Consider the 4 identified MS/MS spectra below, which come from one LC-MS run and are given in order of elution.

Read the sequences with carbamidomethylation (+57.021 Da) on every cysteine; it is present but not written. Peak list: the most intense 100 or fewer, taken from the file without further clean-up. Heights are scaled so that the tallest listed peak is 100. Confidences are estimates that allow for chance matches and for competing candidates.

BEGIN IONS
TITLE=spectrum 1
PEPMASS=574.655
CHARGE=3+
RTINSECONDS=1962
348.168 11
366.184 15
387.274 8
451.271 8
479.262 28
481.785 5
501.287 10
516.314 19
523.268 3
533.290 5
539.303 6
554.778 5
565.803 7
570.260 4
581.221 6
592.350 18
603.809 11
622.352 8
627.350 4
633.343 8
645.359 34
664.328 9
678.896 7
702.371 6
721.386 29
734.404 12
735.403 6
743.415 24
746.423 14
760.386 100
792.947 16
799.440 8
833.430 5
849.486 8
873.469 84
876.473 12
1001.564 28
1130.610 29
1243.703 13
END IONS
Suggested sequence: HVEIIEKIDEELVR
Reliability: 99%
Measured neutral mass: 1720.943 Da; Residues whose order the peaks leave open: L12-R14
Assignments:
348.17,b3-H2O
366.18,b3
387.27,y3
451.27,a4
479.26,b4
481.79,b8++
501.29,y8++
516.31,y4
539.30,b9++
565.80,y9++
592.35,b5
622.35,y10++
627.35,y5-H2O
645.36,y5
678.90,y11++
721.39,b6
734.40,y12-H2O++
743.42,y12++
760.39,y6
792.95,y13++
849.49,b7
873.47,y7
1001.56,y8
1130.61,y9
1243.70,y10

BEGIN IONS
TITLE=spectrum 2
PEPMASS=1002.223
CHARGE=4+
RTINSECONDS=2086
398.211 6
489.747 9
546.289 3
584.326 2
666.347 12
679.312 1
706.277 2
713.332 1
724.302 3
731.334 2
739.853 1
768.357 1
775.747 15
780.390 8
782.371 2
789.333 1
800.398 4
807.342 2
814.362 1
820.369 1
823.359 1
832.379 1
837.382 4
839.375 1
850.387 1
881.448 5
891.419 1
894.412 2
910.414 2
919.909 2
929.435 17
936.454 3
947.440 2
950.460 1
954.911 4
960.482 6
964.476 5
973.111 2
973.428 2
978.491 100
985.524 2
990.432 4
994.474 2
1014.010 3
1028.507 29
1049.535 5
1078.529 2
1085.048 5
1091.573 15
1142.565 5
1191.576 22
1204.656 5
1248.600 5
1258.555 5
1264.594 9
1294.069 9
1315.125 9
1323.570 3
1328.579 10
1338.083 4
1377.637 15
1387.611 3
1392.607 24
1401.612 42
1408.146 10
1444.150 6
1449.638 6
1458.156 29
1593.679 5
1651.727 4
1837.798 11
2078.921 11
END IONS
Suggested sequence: FIHVSTDEVYGETDEDAAVGNHEASQLLPTNPYSATK
Reliability: 99%
From protein: Trifunctional UDP-glucose 4,6-dehydratase/UDP-4-keto-6-deoxy-D-glucose 3,5-epimerase/UDP-4-keto-L-rhamnose-reductase RHM2 (RHM2, Q9LPG6); Measured neutral mass: 4004.863 Da; Residues whose order the peaks leave open: F1-H3, V4-S5, T6-D7, G20-E23, S25-Q26, P32-K37
Assignments:
398.21,b3
489.75,y9++
546.29,y10++
584.33,b5
666.35,y6
739.85,b13++
780.39,y7
782.37,b7-H2O
800.40,b7
839.38,b23+++
881.45,y8
929.44,b8
954.91,b17++
960.48,y9-H2O
964.48,y18++
978.49,y9
990.43,b18++
1014.01,y19++
1028.51,b9
1049.54,y20++
1085.05,y21++
1091.57,y10
1142.57,y22++
1191.58,b10
1204.66,y11
1248.60,b11
1258.56,b23++
1264.59,y24++
1294.07,b24++
1315.13,y25++
1328.58,b25-H2O++
1377.64,b12
1392.61,b26-H2O++
1401.61,b26++
1408.15,y27++
1449.64,b27-NH3++
1458.16,b27++
1593.68,b14
1837.80,b16
2078.92,b19

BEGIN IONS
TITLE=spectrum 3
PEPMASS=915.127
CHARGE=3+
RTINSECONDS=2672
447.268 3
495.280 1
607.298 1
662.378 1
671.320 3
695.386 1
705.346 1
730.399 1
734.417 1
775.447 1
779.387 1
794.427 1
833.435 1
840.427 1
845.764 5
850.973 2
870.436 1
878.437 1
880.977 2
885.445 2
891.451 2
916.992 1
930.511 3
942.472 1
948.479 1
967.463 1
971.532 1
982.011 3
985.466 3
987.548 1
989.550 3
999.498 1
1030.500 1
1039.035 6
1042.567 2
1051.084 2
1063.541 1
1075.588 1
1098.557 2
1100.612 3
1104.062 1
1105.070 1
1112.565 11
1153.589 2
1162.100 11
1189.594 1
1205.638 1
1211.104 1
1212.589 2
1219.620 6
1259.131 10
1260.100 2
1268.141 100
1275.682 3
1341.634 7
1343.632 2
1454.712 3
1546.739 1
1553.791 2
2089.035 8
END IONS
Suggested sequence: AHPDVFNMMLQILEDGRLTDSKGR
Reliability: 90%
Measured neutral mass: 2742.359 Da; Residues whose order the peaks leave open: I12-D15, G16-D20, S21-R24
Assignments:
447.27,y4
495.28,y9++
730.40,y13++
794.43,y14++
845.76,y22+++
850.97,y15++
891.45,y23+++
971.53,y9-H2O
982.01,y17++
989.55,y9
1039.04,y18++
1104.06,y19-NH3++
1112.57,y19++
1153.59,y20-NH3++
1162.10,y20++
1211.10,y21-NH3++
1219.62,y21++
1259.13,y22-H2O++
1268.14,y22++

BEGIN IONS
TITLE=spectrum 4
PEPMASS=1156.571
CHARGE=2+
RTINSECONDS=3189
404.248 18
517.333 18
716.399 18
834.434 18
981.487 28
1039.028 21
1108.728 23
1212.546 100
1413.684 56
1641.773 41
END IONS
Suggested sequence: TLIENTLDSICAFSDDIISGK
Reliability: 90%
Measured neutral mass: 2311.127 Da; Residues whose order the peaks leave open: T1-I10, C11-A12, S14-D16, I18-K21
Assignments:
404.25,y4
517.33,y5
834.43,y8
981.49,y9
1212.55,y11

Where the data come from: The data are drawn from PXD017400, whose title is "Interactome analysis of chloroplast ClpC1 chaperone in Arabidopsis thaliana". The sample was taken from Arabidopsis thaliana. Recorded for this sample: material: rosette leaf, StrepTactin affinity eluate. Enzyme used for proteolysis: trypsin. Which instrument? Q Exactive.